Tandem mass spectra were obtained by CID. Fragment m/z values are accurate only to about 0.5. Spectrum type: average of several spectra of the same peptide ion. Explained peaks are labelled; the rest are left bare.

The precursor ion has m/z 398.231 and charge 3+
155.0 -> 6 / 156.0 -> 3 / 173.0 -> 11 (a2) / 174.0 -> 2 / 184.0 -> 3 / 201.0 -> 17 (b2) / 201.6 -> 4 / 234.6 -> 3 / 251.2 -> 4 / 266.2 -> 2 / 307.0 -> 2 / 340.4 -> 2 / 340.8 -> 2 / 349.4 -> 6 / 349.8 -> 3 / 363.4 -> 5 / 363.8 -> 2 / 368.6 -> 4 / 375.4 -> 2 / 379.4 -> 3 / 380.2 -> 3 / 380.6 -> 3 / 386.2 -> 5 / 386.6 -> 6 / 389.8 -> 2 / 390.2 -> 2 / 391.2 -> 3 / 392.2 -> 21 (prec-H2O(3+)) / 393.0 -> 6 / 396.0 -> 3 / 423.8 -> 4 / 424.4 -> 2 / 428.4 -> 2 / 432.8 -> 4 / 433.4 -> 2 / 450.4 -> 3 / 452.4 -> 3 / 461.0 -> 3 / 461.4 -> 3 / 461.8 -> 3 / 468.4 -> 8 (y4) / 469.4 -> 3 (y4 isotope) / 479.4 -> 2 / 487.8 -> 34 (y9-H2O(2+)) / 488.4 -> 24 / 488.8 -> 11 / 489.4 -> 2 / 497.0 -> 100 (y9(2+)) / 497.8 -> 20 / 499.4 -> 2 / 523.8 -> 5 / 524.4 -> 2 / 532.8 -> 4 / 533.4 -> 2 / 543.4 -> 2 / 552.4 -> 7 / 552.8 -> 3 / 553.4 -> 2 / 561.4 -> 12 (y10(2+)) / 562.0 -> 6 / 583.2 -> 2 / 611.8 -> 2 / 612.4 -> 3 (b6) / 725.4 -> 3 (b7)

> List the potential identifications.
  AEARPSIAIHK 99%

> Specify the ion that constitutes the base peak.
Identity of m/z 497.0: y9(2+) - the last 9 residues (ARPSIAIHK), charge 2+.

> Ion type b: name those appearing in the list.
b2, b6 and b7.

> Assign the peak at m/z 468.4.
m/z 468.4 = y4; the last 4 residues (AIHK), charge 1+.

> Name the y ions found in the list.
y4, y9 and y10.